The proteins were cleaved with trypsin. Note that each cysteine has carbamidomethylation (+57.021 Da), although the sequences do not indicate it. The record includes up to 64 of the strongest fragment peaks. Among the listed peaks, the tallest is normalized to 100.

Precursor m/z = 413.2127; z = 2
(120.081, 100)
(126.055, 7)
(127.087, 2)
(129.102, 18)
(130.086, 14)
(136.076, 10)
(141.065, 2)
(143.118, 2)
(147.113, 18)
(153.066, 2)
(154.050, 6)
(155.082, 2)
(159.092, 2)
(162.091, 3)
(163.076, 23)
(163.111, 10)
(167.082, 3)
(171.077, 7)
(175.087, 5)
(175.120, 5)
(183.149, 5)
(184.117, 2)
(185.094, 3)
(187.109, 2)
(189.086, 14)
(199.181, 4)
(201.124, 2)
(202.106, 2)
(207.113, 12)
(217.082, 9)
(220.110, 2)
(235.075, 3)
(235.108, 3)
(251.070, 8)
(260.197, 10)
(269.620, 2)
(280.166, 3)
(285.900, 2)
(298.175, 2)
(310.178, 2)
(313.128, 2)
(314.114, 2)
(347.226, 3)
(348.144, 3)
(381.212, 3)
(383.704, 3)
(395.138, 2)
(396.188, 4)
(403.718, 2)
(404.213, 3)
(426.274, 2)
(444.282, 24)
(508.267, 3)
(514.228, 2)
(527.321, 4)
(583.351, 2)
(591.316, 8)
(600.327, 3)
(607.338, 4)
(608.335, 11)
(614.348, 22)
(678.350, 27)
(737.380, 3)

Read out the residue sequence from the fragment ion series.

Precursor (2+) at m/z 413.2127: neutral mass 824.411 Da.

y series, read from the C-terminus, beginning at water plus a proton (19.018):
y1 147.113: +128.095 = K
y2 260.197: +113.084 = L/I
y3 347.226: +87.029 = S
y4 444.282: +97.056 = P
y5 591.316: +147.034 = M(+15.99)
y6 678.350: +87.034 = S
Gap from the last y ion to MH+: 147.07 = F

matched_peptide = FSM[+15.9949]PSLK; calculated_mass = 824.410 Da. The ladders do not distinguish L from I.

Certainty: high, 99%
Identified fragments: 147.11 (y1); 260.20 (y2); 347.23 (y3); 444.28 (y4); 591.32 (y5); 678.35 (y6); 235.11 (b2); 129.10 (y1-18); 130.09 (y1-17); 426.27 (y4-18); 527.32 (y5-64); 614.35 (y6-64); 207.11 (a2); 381.21 (p-64(2+)); 167.08 (int(PS-18)); 185.09 (int(PS)); 201.12 (int(SL)); 235.08 (int(SM[+15.9949])); 280.17 (int(PSL-18)); 298.18 (int(PSL)); 120.08 (immonium F)